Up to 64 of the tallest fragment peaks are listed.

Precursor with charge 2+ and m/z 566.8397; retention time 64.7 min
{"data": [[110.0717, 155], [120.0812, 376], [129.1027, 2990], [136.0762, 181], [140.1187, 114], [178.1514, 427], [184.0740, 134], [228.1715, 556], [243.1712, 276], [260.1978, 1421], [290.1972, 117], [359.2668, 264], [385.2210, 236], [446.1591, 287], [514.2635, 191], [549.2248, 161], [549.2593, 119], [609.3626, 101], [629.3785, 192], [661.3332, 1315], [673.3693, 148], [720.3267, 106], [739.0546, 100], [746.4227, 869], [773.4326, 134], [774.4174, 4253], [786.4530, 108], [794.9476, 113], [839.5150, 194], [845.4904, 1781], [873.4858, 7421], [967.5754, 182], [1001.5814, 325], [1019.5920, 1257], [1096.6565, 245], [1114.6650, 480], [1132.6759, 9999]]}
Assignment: RIDEFIVKL
Conf.: 55%
Competing matches: LRDEFLVKI (prob. 35%)
Precursor neutral mass: 1131.665 Da
Identified fragments under the best match:
| m/z | ion |
|---|---|
| 120.0812 | Imm-F |
| 228.1715 | internal VK |
| 243.1712 | y_2-NH3 |
| 260.1978 | y_2 |
| 359.2668 | y_3 |
| 385.2210 | b_3 |
| 514.2635 | b_4 |
| 661.3332 | b_5 |
| 746.4227 | a_6 |
| 774.4174 | b_6 |
| 845.4904 | a_7 |
| 873.4858 | b_7 |
| 1001.5814 | b_8 |
| 1132.6759 | precursor |

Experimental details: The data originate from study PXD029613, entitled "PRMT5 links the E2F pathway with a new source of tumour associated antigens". The origin of the sample is Homo sapiens. Recorded for this sample: strain: HCT116; material: colon cancer cells. There was no protease digestion in this experiment. Spectrometer: Orbitrap Fusion Lumos.